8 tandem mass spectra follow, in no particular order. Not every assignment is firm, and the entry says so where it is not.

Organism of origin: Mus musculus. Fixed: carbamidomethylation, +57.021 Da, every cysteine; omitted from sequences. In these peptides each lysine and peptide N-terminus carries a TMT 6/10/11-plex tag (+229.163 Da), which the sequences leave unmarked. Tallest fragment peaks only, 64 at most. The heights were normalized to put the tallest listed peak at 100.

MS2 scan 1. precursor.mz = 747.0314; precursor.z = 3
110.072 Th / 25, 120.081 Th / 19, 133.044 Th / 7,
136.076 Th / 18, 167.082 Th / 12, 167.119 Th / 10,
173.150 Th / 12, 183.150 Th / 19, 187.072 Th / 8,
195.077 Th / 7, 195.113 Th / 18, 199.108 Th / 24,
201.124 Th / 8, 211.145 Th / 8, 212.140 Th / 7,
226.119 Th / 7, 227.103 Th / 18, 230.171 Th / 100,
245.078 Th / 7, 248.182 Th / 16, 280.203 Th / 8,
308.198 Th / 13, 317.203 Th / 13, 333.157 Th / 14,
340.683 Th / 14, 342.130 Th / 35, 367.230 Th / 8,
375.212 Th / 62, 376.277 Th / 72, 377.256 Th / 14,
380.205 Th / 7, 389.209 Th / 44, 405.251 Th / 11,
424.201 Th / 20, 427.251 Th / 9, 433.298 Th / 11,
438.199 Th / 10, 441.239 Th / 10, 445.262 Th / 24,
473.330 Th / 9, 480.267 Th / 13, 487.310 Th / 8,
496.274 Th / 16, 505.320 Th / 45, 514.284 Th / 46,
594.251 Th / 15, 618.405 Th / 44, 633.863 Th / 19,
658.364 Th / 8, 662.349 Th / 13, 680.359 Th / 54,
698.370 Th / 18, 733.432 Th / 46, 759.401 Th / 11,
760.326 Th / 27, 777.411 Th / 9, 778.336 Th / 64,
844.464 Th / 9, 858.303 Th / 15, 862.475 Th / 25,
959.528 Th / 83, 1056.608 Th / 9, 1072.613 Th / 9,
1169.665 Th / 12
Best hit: SQS[+79.9663]PS[+79.9663]PPPLPEDLEK, very high
Molecular formula: C87[13C]8H155N19[15N]2O36P2
Calculated monoisotopic mass: 2238.0628 Da
Precursor error: +4.3 ppm
Share of listed intensity explained: 61%
Fragment assignments: {"376.277": "y1", "505.320": "y2", "618.405": "y3", "733.432": "y4", "862.475": "y5", "959.528": "y6", "480.267": "y6^2", "1072.613": "y7", "1169.665": "y8", "633.863": "y9^2", "317.203": "b1", "445.262": "b2", "487.310": "y2-H2O", "844.464": "y5-H2O", "427.251": "b2-H2O", "514.284": "b3-H3PO4", "594.251": "b3-H2O", "778.336": "b5-H3PO4", "858.303": "b5-H2O", "167.119": "int PP-CO", "183.150": "int PL-CO", "195.113": "int PP", "199.108": "int PE-CO", "211.145": "int PL", "227.103": "int PE", "245.078": "int ED", "308.198": "int PPL", "342.130": "int PED", "405.251": "int PPPL", "230.171": "cleaved tag"}

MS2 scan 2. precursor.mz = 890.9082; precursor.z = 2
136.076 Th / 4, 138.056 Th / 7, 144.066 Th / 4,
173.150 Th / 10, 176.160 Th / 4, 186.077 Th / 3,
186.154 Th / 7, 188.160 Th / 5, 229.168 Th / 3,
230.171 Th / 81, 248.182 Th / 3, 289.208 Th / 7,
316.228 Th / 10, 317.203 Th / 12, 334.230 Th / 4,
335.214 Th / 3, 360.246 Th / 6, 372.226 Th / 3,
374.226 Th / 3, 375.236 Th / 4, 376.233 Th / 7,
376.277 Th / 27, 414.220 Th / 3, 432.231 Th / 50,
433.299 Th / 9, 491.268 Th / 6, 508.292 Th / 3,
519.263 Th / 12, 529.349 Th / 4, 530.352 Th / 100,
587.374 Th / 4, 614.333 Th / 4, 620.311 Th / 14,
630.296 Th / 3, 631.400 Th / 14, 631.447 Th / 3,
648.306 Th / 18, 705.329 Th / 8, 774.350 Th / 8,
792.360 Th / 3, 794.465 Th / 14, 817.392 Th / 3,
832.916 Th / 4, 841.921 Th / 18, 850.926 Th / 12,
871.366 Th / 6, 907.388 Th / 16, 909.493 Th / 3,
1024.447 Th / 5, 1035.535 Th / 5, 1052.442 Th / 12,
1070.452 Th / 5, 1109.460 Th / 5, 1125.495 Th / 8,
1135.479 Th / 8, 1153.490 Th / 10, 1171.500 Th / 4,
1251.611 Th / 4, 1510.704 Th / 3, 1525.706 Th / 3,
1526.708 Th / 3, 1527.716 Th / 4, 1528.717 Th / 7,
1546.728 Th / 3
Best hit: SDSEGS[+79.9663]DYTPGK, very high
Molecular formula: C66[13C]8H116N15[15N]2O31P
Calculated monoisotopic mass: 1779.7970 Da
Precursor error: +2.7 ppm
Share of listed intensity explained: 68%
Fragment assignments: {"376.277": "y1", "433.299": "y2", "530.352": "y3", "631.400": "y4", "794.465": "y5", "909.493": "y6", "317.203": "b1", "432.231": "b2", "519.263": "b3", "648.306": "b4", "705.329": "b5", "1035.535": "y8-H3PO4", "1251.611": "y10-H3PO4", "414.220": "b2-H2O", "630.296": "b4-H2O", "774.350": "b6-H3PO4", "1052.442": "b8-H3PO4", "1153.490": "b9-H3PO4", "289.208": "a1", "491.268": "a3", "620.311": "a4", "841.921": "precursor-H3PO4^2", "136.076": "imm. Y", "230.171": "cleaved tag"}

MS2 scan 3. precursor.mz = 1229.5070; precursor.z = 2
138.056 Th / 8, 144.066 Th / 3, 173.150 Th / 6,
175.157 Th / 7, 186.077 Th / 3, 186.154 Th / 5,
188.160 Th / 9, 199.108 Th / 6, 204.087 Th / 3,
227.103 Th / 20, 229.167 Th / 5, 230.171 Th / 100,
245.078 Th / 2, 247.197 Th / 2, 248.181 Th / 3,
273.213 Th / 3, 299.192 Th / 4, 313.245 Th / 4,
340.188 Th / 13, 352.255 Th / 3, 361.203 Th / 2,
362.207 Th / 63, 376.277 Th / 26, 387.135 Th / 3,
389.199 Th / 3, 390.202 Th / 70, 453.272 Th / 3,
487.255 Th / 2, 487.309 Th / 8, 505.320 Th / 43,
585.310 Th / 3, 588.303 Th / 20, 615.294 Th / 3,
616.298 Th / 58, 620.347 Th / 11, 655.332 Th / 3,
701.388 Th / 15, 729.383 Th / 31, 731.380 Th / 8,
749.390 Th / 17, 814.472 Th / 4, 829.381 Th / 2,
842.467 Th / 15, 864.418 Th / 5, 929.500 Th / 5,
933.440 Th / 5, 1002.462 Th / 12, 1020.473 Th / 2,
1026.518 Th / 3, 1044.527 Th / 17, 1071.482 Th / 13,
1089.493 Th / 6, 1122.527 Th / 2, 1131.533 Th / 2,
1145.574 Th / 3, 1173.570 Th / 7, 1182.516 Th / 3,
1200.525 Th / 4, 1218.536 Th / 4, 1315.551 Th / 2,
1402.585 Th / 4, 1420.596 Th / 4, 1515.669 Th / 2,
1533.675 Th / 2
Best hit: CPEILSDES[+79.9663]SS[+79.9663]DEDEK, moderate / CPEILSDES[+79.9663]S[+79.9663]SDEDEK, very low / CPEILSDESS[+79.9663]S[+79.9663]DEDEK, very low
Same sequence; the site is what is uncertain.
Fragment assignments for the first candidate: {"376.277": "y1", "505.320": "y2", "620.347": "y3", "749.390": "y4", "864.418": "y5", "390.202": "b1", "487.255": "b2", "616.298": "b3", "729.383": "b4", "842.467": "b5", "929.500": "b6", "1044.527": "b7", "1173.570": "b8", "487.309": "y2-H2O", "731.380": "y4-H2O", "933.440": "y6-H3PO4", "1020.473": "y7-H3PO4", "1026.518": "b7-H2O", "362.207": "a1", "588.303": "a3", "701.388": "a4", "814.472": "a5", "1145.574": "a8", "199.108": "int PE-CO", "227.103": "int PE", "245.078": "int DE", "340.188": "int PEI", "453.272": "int PEIL", "655.332": "int PEILSD", "230.171": "cleaved tag"}

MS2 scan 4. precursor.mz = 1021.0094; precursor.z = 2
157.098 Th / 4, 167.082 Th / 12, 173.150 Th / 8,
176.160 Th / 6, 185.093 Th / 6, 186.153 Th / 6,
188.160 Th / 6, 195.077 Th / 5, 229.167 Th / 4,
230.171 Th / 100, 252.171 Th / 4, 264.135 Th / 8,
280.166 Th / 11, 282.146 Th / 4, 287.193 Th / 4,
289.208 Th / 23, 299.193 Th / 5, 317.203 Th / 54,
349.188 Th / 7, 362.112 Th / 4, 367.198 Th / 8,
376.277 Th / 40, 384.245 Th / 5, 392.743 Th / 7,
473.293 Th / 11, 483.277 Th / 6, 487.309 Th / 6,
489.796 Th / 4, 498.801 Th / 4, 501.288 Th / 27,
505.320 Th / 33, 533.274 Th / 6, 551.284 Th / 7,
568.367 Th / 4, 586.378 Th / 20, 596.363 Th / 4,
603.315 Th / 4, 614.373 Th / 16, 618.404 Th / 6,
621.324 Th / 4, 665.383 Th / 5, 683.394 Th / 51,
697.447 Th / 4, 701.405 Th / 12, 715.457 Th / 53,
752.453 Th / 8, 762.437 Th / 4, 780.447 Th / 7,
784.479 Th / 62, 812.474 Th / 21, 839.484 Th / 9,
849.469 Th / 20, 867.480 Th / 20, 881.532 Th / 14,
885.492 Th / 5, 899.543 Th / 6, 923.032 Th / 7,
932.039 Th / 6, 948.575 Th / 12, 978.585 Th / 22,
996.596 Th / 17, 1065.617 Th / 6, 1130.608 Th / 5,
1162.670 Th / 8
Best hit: SPSLS[+79.9663]PSPPS[+79.9663]PIEK, high / SPSLS[+79.9663]PS[+79.9663]PPSPIEK, very low
Same sequence; the site is what is uncertain.
Molecular formula: C79[13C]8H145N17[15N]2O32P2
Calculated monoisotopic mass: 2039.9987 Da
Precursor error: +2.7 ppm
Share of listed intensity explained: 72%
Fragment assignments for the first candidate: {"376.277": "y1", "505.320": "y2", "618.404": "y3", "715.457": "y4", "317.203": "b1", "501.288": "b3", "614.373": "b4", "487.309": "y2-H2O", "697.447": "y4-H2O", "784.479": "y5-H3PO4", "881.532": "y6-H3PO4", "978.585": "y7-H3PO4", "489.796": "y7-H3PO4^2", "1065.617": "y8-H3PO4", "1162.670": "y9-H3PO4", "483.277": "b3-H2O", "596.363": "b4-H2O", "683.394": "b5-H3PO4", "780.447": "b6-H3PO4", "867.480": "b7-H3PO4", "289.208": "a1", "473.293": "a3", "586.378": "a4", "157.098": "int PS-CO", "167.082": "int PS-H2O", "185.093": "int PS", "264.135": "int PSP-H2O", "282.146": "int PSP", "362.112": "int PPS[+79.9663]", "230.171": "cleaved tag"}

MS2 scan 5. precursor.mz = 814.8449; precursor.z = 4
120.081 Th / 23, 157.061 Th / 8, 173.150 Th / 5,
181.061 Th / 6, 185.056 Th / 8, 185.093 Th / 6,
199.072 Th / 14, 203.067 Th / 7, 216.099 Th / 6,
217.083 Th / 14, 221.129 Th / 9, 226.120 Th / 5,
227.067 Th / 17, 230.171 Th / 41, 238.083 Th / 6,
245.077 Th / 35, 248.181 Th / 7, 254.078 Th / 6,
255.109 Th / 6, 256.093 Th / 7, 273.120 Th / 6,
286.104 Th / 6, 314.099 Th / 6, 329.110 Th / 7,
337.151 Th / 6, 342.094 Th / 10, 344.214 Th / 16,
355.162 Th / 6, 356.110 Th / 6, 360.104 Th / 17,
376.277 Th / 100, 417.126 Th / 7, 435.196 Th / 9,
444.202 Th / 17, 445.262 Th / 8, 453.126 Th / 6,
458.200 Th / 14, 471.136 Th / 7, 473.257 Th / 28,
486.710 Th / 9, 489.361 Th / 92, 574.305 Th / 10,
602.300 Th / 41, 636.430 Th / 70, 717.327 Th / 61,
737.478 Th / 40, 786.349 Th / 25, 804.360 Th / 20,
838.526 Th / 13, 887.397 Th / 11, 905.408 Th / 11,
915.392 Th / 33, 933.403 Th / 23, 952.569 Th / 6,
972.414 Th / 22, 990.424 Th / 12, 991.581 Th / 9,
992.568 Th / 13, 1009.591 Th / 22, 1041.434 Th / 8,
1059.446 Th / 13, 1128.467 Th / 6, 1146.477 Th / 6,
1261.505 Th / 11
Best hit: NEEDSEGS[+79.9663]SDEDEDEDGVGNTTFLK, moderate / NEEDSEGSS[+79.9663]DEDEDEDGVGNTTFLK, very low / NEEDS[+79.9663]EGSSDEDEDEDGVGNTTFLK, very low
Same sequence; the site is what is uncertain.
Fragment assignments for the first candidate: {"376.277": "y1", "489.361": "y2", "636.430": "y3", "737.478": "y4", "838.526": "y5", "952.569": "y6", "1009.591": "y7", "344.214": "b1", "473.257": "b2", "602.300": "b3", "717.327": "b4", "804.360": "b5", "933.403": "b6", "990.424": "b7", "991.581": "y7-H2O", "992.568": "y7-NH3", "786.349": "b5-H2O", "915.392": "b6-H2O", "972.414": "b7-H2O", "1059.446": "b8-H3PO4", "1146.477": "b9-H3PO4", "1261.505": "b10-H3PO4", "445.262": "a2", "574.305": "a3", "905.408": "a6", "185.056": "int DS-H2O", "199.072": "int SE-H2O", "203.067": "int DS", "216.099": "int NT", "217.083": "int SE", "227.067": "int ED-H2O", "245.077": "int ED", "255.109": "int GNT-H2O", "273.120": "int GNT", "342.094": "int DED-H2O", "360.104": "int DED", "417.126": "int DEDG", "120.081": "imm. F", "230.171": "cleaved tag"}

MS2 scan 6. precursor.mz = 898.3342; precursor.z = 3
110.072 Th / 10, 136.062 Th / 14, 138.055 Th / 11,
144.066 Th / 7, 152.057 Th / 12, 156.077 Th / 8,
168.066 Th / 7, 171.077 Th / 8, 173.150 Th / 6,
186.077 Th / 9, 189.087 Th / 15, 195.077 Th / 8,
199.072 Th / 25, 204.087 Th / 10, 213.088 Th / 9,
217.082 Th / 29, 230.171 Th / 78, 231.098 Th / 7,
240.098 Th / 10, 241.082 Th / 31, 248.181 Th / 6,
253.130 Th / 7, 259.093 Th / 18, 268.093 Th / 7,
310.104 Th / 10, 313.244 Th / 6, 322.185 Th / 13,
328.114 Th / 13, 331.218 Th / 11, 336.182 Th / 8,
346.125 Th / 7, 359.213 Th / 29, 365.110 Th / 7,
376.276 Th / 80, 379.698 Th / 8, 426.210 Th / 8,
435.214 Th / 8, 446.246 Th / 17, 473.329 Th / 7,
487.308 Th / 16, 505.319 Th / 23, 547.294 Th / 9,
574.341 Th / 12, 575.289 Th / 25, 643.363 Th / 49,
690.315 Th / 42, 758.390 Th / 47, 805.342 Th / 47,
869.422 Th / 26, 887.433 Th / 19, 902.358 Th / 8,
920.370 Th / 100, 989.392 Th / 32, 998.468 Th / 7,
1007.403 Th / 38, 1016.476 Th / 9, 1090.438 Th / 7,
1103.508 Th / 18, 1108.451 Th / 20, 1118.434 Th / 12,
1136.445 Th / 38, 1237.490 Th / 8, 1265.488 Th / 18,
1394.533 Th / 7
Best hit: ESEDDDSEEESEEDS[+79.9663]S[+79.9663]EK, high / ESEDDDSEEES[+79.9663]EEDSS[+79.9663]EK, very low
Same sequence; the site is what is uncertain.
Molecular formula: C93[13C]8H157N21[15N]2O58P2
Calculated monoisotopic mass: 2691.9727 Da
Precursor error: +3.0 ppm
Share of listed intensity explained: 67%
Fragment assignments for the first candidate: {"376.276": "y1", "505.319": "y2", "359.213": "b1", "446.246": "b2", "575.289": "b3", "690.315": "b4", "805.342": "b5", "920.370": "b6", "1007.403": "b7", "1136.445": "b8", "1265.488": "b9", "1394.533": "b10", "487.308": "y2-H2O", "574.341": "y3-H3PO4", "902.358": "b6-H2O", "989.392": "b7-H2O", "1118.434": "b8-H2O", "331.218": "a1", "547.294": "a3", "1108.451": "a8", "1237.490": "a9", "189.087": "int SE-CO", "199.072": "int SE-H2O", "217.082": "int SE", "231.098": "int EE-CO", "241.082": "int EE-H2O", "259.093": "int EE", "328.114": "int SEE-H2O", "346.125": "int SEE", "230.171": "cleaved tag"}

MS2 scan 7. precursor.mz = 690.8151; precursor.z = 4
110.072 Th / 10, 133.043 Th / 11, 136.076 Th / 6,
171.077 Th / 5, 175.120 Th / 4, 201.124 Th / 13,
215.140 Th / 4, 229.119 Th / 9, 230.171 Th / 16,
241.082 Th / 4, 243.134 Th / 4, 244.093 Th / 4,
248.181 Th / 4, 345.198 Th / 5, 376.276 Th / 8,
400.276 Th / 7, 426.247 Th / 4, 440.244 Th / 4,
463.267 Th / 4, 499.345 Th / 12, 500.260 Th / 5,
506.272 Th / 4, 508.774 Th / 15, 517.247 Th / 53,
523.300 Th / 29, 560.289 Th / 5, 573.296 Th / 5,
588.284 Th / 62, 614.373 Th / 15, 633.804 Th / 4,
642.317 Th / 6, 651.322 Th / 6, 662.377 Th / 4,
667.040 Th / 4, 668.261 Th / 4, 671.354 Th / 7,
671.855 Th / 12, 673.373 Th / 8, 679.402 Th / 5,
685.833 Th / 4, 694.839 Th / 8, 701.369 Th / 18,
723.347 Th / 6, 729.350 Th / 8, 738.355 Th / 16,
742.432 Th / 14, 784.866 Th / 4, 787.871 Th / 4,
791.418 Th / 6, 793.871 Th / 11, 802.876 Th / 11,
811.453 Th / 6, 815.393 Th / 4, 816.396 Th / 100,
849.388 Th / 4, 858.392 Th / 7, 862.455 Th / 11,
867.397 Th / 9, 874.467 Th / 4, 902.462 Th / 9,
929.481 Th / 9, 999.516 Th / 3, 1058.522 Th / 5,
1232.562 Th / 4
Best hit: DGDALDLEESSSS[+79.9663]EHAERPPGPR, low / DGDALDLEESSS[+79.9663]SEHAERPPGPR, low / DGDALDLEESS[+79.9663]SSEHAERPPGPR, very low
Same sequence; the site is what is uncertain.
Fragment assignments for the first candidate: {"175.120": "y1", "426.247": "y4", "523.300": "y5", "679.402": "y6", "440.244": "y8^2", "508.774": "y9^2", "573.296": "y10^2", "345.198": "b1", "517.247": "b3", "588.284": "b4", "701.369": "b5", "816.396": "b6", "929.481": "b7", "1058.522": "b8", "506.272": "y5-NH3", "662.377": "y6-NH3", "791.418": "y7-NH3", "862.455": "y8-NH3", "999.516": "y9-NH3", "500.260": "y9-NH3^2", "651.322": "y12-H3PO4^2", "694.839": "y13-H3PO4^2", "738.355": "y14-H3PO4^2", "802.876": "y15-H3PO4^2", "867.397": "y16-H3PO4^2", "560.289": "a4", "673.373": "a5", "201.124": "int LD-CO", "215.140": "int LE-CO", "229.119": "int LD", "243.134": "int LE", "244.093": "int GDA", "110.072": "imm. H", "230.171": "cleaved tag"}

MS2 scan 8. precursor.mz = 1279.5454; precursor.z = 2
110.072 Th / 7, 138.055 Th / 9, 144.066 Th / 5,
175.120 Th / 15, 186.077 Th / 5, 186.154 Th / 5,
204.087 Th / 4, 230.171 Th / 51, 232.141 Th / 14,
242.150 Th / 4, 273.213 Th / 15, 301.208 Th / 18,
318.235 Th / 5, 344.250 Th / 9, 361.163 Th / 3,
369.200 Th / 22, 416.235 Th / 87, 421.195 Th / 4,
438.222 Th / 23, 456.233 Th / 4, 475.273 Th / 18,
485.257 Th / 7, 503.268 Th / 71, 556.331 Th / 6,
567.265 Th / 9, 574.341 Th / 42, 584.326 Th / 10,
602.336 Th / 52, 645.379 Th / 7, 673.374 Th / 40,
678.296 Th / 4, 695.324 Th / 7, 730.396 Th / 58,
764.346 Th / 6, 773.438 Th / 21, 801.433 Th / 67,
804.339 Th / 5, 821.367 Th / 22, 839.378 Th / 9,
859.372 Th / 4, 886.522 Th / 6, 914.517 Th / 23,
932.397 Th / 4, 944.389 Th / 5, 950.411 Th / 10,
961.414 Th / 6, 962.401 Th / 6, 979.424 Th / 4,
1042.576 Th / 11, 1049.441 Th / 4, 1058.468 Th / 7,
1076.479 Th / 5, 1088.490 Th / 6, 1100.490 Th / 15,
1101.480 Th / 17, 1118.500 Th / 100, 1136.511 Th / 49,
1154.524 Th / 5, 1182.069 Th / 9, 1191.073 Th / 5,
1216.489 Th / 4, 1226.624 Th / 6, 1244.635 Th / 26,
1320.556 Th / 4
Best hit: ADSVAGAIQS[+79.9663]DPAEGSQES[+79.9663]HGR, high / ADSVAGAIQS[+79.9663]DPAEGS[+79.9663]QESHGR, very low
Same sequence; the site is what is uncertain.
Molecular formula: C94[13C]4H159N30[15N]O45P2
Calculated monoisotopic mass: 2557.0686 Da
Precursor error: +3.0 ppm
Share of listed intensity explained: 70%
Fragment assignments for the first candidate: {"175.120": "y1", "232.141": "y2", "369.200": "y3", "301.208": "b1", "416.235": "b2", "503.268": "b3", "602.336": "b4", "673.374": "b5", "730.396": "b6", "801.433": "b7", "914.517": "b8", "1042.576": "b9", "438.222": "y4-H3PO4", "567.265": "y5-H3PO4", "695.324": "y6-H3PO4", "839.378": "y8-H3PO4", "1136.511": "y11-H3PO4", "1216.489": "y11-H2O", "979.424": "y19-H3PO4^2", "485.257": "b3-H2O", "584.326": "b4-H2O", "1226.624": "b11-H3PO4", "273.213": "a1", "475.273": "a3", "574.341": "a4", "645.379": "a5", "773.438": "a7", "886.522": "a8", "242.150": "int IQ", "110.072": "imm. H", "230.171": "cleaved tag"}